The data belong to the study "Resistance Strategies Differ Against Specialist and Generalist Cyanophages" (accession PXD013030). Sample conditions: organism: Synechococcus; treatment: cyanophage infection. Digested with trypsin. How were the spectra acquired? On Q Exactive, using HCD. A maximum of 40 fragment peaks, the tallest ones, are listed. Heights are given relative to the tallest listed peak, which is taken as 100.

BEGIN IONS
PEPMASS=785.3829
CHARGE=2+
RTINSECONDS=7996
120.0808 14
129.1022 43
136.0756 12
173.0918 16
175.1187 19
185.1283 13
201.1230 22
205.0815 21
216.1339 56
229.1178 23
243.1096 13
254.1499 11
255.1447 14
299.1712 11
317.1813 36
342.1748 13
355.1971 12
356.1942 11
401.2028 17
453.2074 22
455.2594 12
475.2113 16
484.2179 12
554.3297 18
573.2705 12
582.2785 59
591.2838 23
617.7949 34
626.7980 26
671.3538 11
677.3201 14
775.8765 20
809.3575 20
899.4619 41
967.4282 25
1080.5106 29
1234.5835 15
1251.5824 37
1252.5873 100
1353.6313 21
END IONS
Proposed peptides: {"SVHEPMQTGITAIDA": "very high, 99%"}
Modified residues: none | Chemical formula: C66H108N18O24S | Calculated mass: 1568.7505 Da | Mass error: +0.5 ppm | Explained intensity: 52% | Bonds covered: 7 of 14 | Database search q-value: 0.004 | Observed mass: 1568.751 Da | Stretches of unproven order: S1-E4, P5-Q7, T8-G9, D14-A15
Fragment annotation: y(2) 205.0815 | b(4) 453.2074 | b(7) 809.3575 | b(9) 967.4282 | b(9)^2 484.2179 | b(10) 1080.5106 | b(11)^2 591.2838 | b(12) 1252.5873 | b(12)^2 626.7980 | b(9)-H2O^2 475.2113 | b(11)-H2O^2 582.2785 | b(12)-H2O 1234.5835 | b(12)-H2O^2 617.7949 | int. TA 173.0918 | int. AI 185.1283 | int. ID-CO 201.1230 | int. ID 229.1178 | int. TAID 401.2028